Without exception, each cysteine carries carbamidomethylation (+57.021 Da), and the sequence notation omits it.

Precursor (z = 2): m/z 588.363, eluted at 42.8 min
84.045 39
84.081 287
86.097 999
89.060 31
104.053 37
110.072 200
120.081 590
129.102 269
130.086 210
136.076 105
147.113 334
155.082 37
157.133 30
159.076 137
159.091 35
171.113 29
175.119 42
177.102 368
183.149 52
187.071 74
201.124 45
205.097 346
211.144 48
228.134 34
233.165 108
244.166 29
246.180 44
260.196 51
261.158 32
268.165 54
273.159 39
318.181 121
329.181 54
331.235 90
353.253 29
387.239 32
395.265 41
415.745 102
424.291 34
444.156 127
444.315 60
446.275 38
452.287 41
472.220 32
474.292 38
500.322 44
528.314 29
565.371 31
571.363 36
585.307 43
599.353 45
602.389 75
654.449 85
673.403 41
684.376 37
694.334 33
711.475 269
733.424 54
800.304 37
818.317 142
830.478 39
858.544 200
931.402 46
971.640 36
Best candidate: GFLFGPLIALK (0.99)
Modified residues: none; Matched intensity: 67%; Cleavages seen: 8 of 10; Residues the ladder does not order: G1-F2, P6-L7
Fragment ions: 84.08 = immonium K-17; 86.10 = immonium L/I; 120.08 = immonium F; 129.10 = y1-18; 130.09 = y1-17; 147.11 = y1; 155.08 = internal GP; 177.10 = a2; 183.15 = internal PL-28; 205.10 = b2; 211.14 = internal PL; 233.17 = internal FL-28; 260.20 = y2; 261.16 = internal FL; 268.17 = internal GPL; 318.18 = b3; 331.24 = y3; 395.27 = internal PLIA; 444.32 = y4; 654.45 = y6; 711.48 = y7; 858.54 = y8

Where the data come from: Species of origin: Trichuris suis. Cleavage enzyme: trypsin. Acquisition was done on Q Exactive.